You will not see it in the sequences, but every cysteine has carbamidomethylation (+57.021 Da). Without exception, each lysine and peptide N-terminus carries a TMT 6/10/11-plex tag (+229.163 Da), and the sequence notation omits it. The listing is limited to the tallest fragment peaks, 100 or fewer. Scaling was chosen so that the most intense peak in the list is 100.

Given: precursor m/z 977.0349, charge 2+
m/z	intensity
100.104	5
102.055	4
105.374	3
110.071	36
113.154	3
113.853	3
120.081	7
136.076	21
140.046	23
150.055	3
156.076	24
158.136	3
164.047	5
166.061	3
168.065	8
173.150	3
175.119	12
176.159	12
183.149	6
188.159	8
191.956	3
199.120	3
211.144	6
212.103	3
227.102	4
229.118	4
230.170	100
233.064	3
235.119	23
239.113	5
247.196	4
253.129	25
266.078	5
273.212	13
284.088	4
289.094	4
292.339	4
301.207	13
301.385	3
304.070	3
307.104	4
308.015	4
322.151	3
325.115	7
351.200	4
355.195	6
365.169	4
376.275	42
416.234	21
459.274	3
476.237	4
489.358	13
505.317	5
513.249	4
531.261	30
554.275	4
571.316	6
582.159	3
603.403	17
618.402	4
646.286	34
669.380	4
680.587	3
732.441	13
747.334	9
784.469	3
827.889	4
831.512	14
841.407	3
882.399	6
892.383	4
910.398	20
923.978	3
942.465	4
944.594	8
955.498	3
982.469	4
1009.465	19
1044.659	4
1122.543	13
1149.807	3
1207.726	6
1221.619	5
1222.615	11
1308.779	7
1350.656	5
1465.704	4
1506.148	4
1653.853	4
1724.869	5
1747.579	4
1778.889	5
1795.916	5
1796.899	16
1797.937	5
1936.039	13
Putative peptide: ADDDTYVIVENLK
Probability: 99%
Formula: C81[13C]8H143N17[15N]2O29; Monoisotopic mass: 1952.0508 Da; Mass error: +2.3 ppm; Matched intensity: 48%; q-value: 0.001; Protein match: Glycoprotein-N-acetylgalactosamine 3-beta-galactosyltransferase 1 (NEMVEDRAFT_v1g89529, A7RPZ6); Species: Nematostella vectensis
Annotation:
m/z 102.055: E immonium
m/z 136.076: Y immonium
m/z 230.170: intact tag
m/z 273.212: a_1+
m/z 301.207: b_1+
m/z 376.275: y_1+
m/z 416.234: b_2+
m/z 489.358: y_2+
m/z 513.249: b_3-H2O+
m/z 531.261: b_3+
m/z 603.403: y_3+
m/z 646.286: b_4+
m/z 732.441: y_4+
m/z 747.334: b_5+
m/z 831.512: y_5+
m/z 882.399: a_6+
m/z 892.383: b_6-H2O+
m/z 910.398: b_6+
m/z 944.594: y_6+
m/z 1009.465: b_7+
m/z 1122.543: b_8+
m/z 1221.619: b_9+
m/z 1350.656: b_10+

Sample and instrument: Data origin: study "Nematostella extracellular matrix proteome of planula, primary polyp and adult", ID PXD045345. Sample species: Nematostella vectensis. Protease for the digest: trypsin. The measurements were made on Q Exactive.